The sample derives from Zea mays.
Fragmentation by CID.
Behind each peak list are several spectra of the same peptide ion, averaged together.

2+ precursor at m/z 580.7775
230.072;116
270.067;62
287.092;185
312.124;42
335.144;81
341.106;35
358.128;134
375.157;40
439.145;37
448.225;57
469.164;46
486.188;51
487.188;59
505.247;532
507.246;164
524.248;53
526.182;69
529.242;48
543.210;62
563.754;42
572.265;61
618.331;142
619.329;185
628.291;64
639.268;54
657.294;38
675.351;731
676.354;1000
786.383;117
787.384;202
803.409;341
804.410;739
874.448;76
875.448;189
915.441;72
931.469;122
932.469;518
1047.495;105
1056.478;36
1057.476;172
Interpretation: NN[Deamidated]GAQGIGLC[Carbamidomethyl]R
How sure: 0.95
Molecular formula: C45H77N17O17S
Explained intensity: 45%
Backbone bonds with an ion: 8 of 10
Source protein: Pyruvate, phosphate dikinase 1, chloroplastic (PPDK1, P11155)
Protein positions: 625-635
Species: Zea mays
Fragment ions:
335.14 → y(2)+
448.23 → y(3)+
505.25 → y(4)+
618.33 → y(5)+
675.35 → y(6)+
803.41 → y(7)+
874.45 → y(8)+
931.47 → y(9)+
230.07 → b(2)+
287.09 → b(3)+
358.13 → b(4)+
486.19 → b(5)+
543.21 → b(6)+
786.38 → y(7)-NH3+
270.07 → b(3)-NH3+
341.11 → b(4)-NH3+
469.16 → b(5)-NH3+
526.18 → b(6)-NH3+
639.27 → b(7)-NH3+
572.27 → prec-NH3++